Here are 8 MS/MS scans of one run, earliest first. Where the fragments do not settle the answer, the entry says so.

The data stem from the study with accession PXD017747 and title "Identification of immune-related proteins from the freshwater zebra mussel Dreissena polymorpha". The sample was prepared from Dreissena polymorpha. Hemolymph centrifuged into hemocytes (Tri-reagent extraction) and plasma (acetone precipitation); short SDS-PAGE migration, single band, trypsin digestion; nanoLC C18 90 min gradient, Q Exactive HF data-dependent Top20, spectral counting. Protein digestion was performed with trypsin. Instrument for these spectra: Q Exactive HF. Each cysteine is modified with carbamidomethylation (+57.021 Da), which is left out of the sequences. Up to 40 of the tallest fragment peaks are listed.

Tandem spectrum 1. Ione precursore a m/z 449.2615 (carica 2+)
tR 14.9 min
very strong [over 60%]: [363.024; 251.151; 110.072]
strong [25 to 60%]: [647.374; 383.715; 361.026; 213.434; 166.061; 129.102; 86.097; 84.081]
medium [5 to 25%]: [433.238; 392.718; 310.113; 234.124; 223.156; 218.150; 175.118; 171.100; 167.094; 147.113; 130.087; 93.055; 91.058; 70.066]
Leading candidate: LHTLTNAK
Confidence: 90%
Mods: none
Molecular formula: C39H68N12O12
Cleavages seen: 5 of 7
Protein's organism: Dreissena polymorpha
Order not fixed by the main ion series: T3-L4, T5-N6
Interpreted peaks: 84.081 Imm-K-NH3 | 86.097 Imm-L/I | 110.072 Imm-H | 129.102 y1-H2O+ | 130.087 y1-NH3+ | 147.113 y1+ | 218.150 y2+ | 223.156 a2+ | 251.151 b2+ | 383.715 y7-H2O++ | 392.718 y7++ | 433.238 y4+ | 647.374 y6+

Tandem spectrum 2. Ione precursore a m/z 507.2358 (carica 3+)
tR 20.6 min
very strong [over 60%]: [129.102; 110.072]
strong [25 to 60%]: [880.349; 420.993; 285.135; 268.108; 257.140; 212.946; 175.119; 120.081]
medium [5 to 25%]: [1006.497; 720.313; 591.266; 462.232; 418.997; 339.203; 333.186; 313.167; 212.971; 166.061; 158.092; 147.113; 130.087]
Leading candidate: FHINKCEEETGR
Confidence: 99%
Mods: only the fixed ones
Molecular formula: C63H98N20O22S
Cleavages seen: 7 of 11
Protein's organism: Dreissena polymorpha
Order not fixed by the main ion series: F1-H2, I3-K5, T10-G11
Interpreted peaks: 110.072 Imm-H | 120.081 Imm-F | 158.092 y1-NH3+ | 175.119 y1+ | 257.140 a2+ | 285.135 b2+ | 333.186 y3+ | 462.232 y4+ | 591.266 y5+ | 720.313 y6+ | 880.349 y7+

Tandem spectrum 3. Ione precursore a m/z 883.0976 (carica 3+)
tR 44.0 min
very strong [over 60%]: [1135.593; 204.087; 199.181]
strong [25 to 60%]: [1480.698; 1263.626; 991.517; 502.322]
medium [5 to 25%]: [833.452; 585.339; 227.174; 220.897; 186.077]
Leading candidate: LLKEM[+15.9949]GNHDLGCGAGSGTTTEEILK
Confidence: 90%
Mods: oxidation on M5
Molecular formula: C109H183N31O41S2
Cleavages seen: 7 of 24
Protein's organism: Dreissena polymorpha
Order not fixed by the main ion series: K3-L10, G11-C12, G13-A14, G15-S16, G17-T18, T19-E21, E22-K25
Interpreted peaks: 199.181 a2+ | 227.174 b2+ | 502.322 y4+ | 833.452 y7+ | 991.517 y9+ | 1135.593 y11+ | 1263.626 y13+ | 1480.698 y15+

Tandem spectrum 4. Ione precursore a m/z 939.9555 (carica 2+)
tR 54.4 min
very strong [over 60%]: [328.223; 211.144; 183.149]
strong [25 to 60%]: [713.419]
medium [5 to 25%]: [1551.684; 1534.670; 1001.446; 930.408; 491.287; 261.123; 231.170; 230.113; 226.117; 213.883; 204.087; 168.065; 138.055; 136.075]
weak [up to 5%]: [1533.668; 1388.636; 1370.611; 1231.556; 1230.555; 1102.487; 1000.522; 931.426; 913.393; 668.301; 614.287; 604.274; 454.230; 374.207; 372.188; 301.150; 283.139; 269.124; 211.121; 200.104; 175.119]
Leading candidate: no reliable match

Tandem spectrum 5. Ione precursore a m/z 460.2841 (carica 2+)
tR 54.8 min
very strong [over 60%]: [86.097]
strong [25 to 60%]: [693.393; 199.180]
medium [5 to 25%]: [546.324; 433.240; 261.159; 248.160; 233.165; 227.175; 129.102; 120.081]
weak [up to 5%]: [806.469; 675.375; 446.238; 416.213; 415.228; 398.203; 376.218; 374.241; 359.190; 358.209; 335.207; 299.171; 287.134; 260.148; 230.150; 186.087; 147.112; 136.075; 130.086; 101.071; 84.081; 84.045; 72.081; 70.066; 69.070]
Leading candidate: IIFIGQTK
Confidence: 85%
Other possibilities: LIFIGQTK, 15%
Mods: none
Molecular formula: C44H74N10O11
Cleavages seen: 7 of 7
Order not fixed by the main ion series: none
Interpreted peaks under the best match: 84.045 Imm-Q-NH3 | 84.081 Imm-K-NH3 | 86.097 Imm-L/I | 101.071 Imm-Q | 120.081 Imm-F | 129.102 y1-H2O+ | 130.086 y1-NH3+ | 147.112 y1+ | 186.087 int GQ | 199.180 a2+ | 227.175 b2+ | 230.150 y2-H2O+ | 233.165 int IF-CO | 248.160 y2+ | 261.159 int IF | 287.134 int GQT | 299.171 int IGQ | 358.209 y3-H2O+ | 359.190 y3-NH3+ | 374.241 b3+ | 376.218 y3+ | 415.228 y4-H2O+ | 416.213 y4-NH3+ | 433.240 y4+ | 446.238 int FIGQ | 546.324 y5+ | 675.375 y6-H2O+ | 693.393 y6+ | 806.469 y7+

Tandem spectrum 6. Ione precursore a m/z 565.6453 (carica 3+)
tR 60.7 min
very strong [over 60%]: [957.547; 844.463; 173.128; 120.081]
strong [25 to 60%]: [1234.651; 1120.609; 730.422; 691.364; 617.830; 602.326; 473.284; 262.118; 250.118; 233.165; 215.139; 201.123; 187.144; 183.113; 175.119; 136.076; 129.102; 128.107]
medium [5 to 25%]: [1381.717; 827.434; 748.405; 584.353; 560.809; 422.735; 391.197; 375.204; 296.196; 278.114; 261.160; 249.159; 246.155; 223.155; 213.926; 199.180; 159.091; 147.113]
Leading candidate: unassigned

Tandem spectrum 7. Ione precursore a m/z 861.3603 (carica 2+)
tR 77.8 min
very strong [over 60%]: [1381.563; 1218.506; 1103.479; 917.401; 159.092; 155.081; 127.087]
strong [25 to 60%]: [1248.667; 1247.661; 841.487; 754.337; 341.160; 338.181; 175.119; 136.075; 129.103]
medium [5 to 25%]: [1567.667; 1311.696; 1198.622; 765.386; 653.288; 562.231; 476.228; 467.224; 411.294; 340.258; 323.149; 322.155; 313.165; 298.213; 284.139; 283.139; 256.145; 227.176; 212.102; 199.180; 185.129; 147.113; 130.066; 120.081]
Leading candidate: none found

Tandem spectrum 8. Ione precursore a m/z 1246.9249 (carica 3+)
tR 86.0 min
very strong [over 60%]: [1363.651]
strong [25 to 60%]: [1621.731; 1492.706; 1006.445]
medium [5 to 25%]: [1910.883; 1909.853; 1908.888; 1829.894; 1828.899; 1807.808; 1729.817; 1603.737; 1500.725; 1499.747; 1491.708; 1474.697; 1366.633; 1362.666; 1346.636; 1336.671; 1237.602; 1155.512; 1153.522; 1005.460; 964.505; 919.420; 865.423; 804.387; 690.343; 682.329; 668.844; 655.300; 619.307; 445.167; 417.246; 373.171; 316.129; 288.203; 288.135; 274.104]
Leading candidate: no reliable match